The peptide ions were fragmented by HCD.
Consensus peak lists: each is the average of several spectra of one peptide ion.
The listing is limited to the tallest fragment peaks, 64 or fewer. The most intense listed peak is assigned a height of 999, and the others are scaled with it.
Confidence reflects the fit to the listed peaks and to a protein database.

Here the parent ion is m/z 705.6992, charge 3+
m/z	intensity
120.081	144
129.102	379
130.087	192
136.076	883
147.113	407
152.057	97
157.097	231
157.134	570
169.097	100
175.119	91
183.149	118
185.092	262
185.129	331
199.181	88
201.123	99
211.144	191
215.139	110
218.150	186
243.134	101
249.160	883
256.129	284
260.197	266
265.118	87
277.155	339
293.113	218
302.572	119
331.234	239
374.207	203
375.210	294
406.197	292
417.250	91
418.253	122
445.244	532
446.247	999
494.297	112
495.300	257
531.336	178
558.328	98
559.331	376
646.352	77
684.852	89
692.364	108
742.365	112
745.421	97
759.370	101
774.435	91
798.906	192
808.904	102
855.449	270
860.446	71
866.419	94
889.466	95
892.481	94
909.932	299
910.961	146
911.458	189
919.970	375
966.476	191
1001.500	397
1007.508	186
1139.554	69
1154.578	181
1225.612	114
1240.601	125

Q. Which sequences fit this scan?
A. IYELLDKTDIDDVTQLAK + a sodium ion in place of a proton (+21.982 Da) (site open), probability 0.99

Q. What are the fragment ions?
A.
129.102: y1-H2O
130.087: y1-NH3
136.076: immonium Y
147.113: y1
157.134: int LA-CO
185.129: int LA
201.123: y2-NH3
215.139: int EL-CO
218.150: y2
243.134: int EL
249.160: a2
265.118: int YE-CO
277.155: b2
293.113: int YE
331.234: y3
406.197: b3
684.852: y12++
742.365: y13++
774.435: y7
798.906: y14++
855.449: y15++
889.466: y8
910.961: y16-H2O++
911.458: y16-NH3++
919.970: y16++
1001.500: y17++
1139.554: y10
1240.601: y11